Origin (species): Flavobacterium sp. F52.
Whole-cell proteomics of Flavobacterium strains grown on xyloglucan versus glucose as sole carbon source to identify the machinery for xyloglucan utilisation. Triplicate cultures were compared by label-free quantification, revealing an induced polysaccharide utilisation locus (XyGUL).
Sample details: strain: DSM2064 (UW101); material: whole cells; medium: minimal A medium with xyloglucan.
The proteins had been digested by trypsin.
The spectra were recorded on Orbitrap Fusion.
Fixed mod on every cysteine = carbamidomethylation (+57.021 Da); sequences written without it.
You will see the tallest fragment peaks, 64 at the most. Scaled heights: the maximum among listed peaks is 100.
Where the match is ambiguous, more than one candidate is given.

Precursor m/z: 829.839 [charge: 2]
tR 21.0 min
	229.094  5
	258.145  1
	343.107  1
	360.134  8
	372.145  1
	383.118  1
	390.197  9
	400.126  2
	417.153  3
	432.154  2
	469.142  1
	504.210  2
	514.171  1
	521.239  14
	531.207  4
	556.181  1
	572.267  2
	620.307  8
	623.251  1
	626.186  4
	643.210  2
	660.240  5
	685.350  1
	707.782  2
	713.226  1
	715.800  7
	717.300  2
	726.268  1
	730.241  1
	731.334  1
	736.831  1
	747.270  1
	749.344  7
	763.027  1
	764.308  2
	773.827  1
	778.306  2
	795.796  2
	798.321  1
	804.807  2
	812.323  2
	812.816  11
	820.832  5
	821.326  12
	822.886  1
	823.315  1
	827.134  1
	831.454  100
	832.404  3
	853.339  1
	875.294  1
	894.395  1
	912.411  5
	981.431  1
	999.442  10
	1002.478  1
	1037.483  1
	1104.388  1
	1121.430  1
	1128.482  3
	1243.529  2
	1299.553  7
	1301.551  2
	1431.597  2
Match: NNMGNESYEVMNEK (99%)
Elemental formula: C66H103N19O27S2; Calculated mass: 1657.6712 Da; Intensity explained: 44%; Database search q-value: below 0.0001; Precursor neutral mass: 1657.663 Da
Fragment ions:
229.094 b2
258.145 y2-H2O
343.107 b3-NH3
360.134 b3
390.197 y3
400.126 b4-NH3
417.153 b4
432.154 int MGNE
504.210 y4-NH3
514.171 b5-NH3
521.239 y4
620.307 y5
643.210 b6-NH3
660.240 b6
715.800 y12²⁺
730.241 b7-NH3
731.334 y6-H2O
747.270 b7
749.344 y6
764.308 y13-NH3²⁺
820.832 precursor-H2O²⁺
821.326 precursor-NH3²⁺
894.395 y7-H2O
912.411 y7
981.431 y8-H2O
999.442 y8
1121.430 b10-NH3
1128.482 y9
1299.553 y11